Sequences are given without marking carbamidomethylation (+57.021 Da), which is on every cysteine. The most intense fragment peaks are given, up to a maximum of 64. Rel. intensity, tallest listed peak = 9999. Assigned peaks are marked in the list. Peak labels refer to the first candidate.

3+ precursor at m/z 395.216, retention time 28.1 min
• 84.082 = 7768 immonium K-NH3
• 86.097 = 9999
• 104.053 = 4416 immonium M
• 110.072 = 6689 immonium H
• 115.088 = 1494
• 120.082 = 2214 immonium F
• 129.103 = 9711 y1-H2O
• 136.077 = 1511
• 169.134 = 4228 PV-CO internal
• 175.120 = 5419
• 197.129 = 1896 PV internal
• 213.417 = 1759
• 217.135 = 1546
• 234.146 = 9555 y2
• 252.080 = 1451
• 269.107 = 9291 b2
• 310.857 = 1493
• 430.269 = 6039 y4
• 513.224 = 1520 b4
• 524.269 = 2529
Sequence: MHPFVAAPVSK
Estimated probability: 0.90
Theoretical neutral mass: 1182.6219 Da
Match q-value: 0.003
Precursor neutral mass: 1182.626 Da

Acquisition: Taxon: Microbacterium sp. Sample details: strain: HG3. The digesting enzyme was trypsin. The mass spectrometer was Q Exactive HF.